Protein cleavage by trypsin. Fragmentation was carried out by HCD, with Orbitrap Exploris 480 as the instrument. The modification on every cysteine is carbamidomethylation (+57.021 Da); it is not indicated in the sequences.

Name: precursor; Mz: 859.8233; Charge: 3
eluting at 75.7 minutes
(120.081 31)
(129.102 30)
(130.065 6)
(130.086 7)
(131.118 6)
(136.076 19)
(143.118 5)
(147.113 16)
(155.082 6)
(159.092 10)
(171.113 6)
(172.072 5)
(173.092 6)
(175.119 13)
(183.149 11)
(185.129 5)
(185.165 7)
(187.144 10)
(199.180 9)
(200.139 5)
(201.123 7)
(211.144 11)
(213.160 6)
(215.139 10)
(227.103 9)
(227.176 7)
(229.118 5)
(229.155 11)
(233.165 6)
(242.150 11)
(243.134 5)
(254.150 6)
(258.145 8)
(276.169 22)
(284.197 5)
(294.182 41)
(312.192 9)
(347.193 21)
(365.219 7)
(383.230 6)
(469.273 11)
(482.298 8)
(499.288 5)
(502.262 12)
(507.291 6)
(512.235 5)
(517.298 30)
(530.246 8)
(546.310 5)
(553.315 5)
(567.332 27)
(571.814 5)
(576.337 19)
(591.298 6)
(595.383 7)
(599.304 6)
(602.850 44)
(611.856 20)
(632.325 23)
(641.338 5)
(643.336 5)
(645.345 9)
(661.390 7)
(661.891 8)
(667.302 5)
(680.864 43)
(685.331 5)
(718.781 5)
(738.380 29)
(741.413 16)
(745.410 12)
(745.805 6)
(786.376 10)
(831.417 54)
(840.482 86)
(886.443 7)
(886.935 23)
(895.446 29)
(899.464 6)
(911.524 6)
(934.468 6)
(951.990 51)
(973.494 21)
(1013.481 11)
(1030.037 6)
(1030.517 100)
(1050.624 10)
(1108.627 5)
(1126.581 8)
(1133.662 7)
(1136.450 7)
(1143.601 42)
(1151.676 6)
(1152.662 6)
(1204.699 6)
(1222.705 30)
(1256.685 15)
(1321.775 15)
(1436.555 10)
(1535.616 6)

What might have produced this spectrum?
1) KIADALEVPLTAVLLGNNIDGLAEK | very high, 99%

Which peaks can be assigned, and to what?
147.113 is y1, 347.193 is y3, 517.298 is y5, 632.325 is y6, 745.410 is y7, 973.494 is y9, 1030.517 is y10, 1143.601 is y11, 1256.685 is y12, 499.288 is b5, 741.413 is b7, 840.482 is b8, 469.273 is b9²⁺, 1050.624 is b10, 1151.676 is b11, 576.337 is b11²⁺, 1222.705 is b12, 611.856 is b12²⁺, 1321.775 is b13, 661.390 is b13²⁺, 129.102 is y1-H2O, 130.086 is y1-NH3, 258.145 is y2-H2O, 1013.481 is y10-NH3, 1126.581 is y11-NH3, 1133.662 is b11-H2O, 567.332 is b11-H2O²⁺, 1204.699 is b12-H2O, 602.850 is b12-H2O²⁺, 143.118 is int(AV-CO), 155.082 is int(TA-H2O), 171.113 is int(AV), 172.072 is int(GN), 173.092 is int(TA), 183.149 is int(PL-CO), 185.129 is int(IA), 185.165 is int(VL-CO), 187.144 is int(LT-CO), 199.180 is int(LL-CO), 201.123 is int(EV-CO), 211.144 is int(PL), 213.160 is int(VL), 215.139 is int(LT), 227.176 is int(LL), 229.118 is int(EV), 242.150 is int(GLA), 243.134 is int(LE), 284.197 is int(AVL), 294.182 is int(PLT-H2O), 312.192 is int(PLT), 383.230 is int(PLTA), 482.298 is int(PLTAV), 595.383 is int(PLTAVL), 661.891 is b13²⁺+i

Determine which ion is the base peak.
The peak at m/z 1030.517 is the ion y10, which here means the last 10 residues (GNNIDGLAEK), charge 1+.